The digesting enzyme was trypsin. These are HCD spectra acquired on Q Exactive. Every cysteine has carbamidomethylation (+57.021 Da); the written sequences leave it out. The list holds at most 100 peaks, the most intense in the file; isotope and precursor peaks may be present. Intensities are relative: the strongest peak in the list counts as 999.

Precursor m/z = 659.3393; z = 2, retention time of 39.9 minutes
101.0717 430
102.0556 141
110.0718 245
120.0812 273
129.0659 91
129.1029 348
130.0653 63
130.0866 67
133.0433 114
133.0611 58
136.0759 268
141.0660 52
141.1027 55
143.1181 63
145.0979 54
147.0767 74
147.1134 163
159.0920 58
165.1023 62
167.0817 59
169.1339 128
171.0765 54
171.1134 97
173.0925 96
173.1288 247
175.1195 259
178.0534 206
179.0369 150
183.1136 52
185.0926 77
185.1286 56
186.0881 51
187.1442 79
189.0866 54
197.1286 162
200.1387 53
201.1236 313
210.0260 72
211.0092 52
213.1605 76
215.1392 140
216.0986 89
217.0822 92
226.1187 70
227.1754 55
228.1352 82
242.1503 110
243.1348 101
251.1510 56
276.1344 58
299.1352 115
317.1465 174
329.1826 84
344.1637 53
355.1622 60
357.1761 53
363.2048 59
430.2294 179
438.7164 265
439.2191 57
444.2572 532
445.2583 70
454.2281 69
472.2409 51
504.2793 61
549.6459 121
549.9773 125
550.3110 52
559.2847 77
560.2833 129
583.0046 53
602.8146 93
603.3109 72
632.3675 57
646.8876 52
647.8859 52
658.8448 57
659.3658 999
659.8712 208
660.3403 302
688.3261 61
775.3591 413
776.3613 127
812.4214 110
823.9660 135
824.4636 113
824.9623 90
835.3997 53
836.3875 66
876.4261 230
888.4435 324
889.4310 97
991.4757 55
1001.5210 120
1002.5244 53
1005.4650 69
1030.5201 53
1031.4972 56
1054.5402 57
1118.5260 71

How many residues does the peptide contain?
Residue count: 12.

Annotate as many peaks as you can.
175.1195 is y1 +R, 444.2572 is y4 +PAT, 559.2847 is y5 +D, 688.3261 is y6 +E, 775.3591 is y7 +S, 888.4435 is y8 +L, 1001.5210 is y9 +L, 189.0866 is b2 +TS, 317.1465 is b3 +Q, 430.2294 is b4 +L, 171.0765 is b2-H2O, 299.1352 is b3-H2O, 329.1826 is int(SQL), 101.0717 is immonium Q, 102.0556 is immonium E, 445.2583 is y4 iso1, 776.3613 is y7 iso1, 1002.5244 is y9 iso1

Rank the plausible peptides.
  TSQLLSEDPATR 99%

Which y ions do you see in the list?
y1, y4, y5, y6, y7, y8 and y9.

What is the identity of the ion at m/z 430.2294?
The signal at m/z 430.2294 is annotated b4: the first 4 residues (TSQL), charge 1+.

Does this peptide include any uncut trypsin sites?
Missed cleavages: none.

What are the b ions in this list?
b2, b3 and b4.